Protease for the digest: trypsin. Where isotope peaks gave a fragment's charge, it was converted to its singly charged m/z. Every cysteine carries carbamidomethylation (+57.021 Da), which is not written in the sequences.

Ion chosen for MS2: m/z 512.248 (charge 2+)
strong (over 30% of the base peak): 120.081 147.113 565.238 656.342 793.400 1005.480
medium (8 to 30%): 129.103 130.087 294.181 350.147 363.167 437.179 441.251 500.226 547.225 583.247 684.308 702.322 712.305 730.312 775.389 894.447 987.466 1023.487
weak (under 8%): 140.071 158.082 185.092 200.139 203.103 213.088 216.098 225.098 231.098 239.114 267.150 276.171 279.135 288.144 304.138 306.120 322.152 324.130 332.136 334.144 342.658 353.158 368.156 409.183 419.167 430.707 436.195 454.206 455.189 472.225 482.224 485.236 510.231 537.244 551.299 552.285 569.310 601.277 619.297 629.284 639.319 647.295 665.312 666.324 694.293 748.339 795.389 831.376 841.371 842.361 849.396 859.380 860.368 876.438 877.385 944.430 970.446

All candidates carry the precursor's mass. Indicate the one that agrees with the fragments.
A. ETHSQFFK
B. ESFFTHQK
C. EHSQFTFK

ETHSQFFK, listed as A. b and y ions matched in the spectrum: 13 for A, 3 for B and 5 for C.

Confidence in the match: high
Assigned peaks: [(120.081, "imm(F)"), (129.103, "y1-H2O"), (130.087, "y1-NH3"), (147.113, "y1"), (203.103, "a2"), (213.088, "b2-H2O"), (216.098, "internal SQ"), (225.098, "internal HS"), (231.098, "b2"), (239.114, "internal TH"), (276.171, "y2-H2O"), (294.181, "y2"), (350.147, "b3-H2O"), (353.158, "internal HSQ"), (363.167, "internal SQF"), (368.156, "b3"), (437.179, "b4-H2O"), (441.251, "y3"), (454.206, "internal THSQ"), (455.189, "b4"), (500.226, "internal HSQF"), (510.231, "internal SQFF"), (551.299, "y4-H2O"), (552.285, "y4-NH3"), (565.238, "b5-H2O"), (569.310, "y4"), (583.247, "b5"), (639.319, "y5-NH3"), (656.342, "y5"), (702.322, "a6"), (712.305, "b6-H2O"), (730.312, "b6"), (775.389, "y6-H2O"), (793.400, "y6"), (849.396, "a7"), (859.380, "b7-H2O"), (876.438, "y7-H2O"), (877.385, "b7"), (894.447, "y7"), (1023.487, "parent")]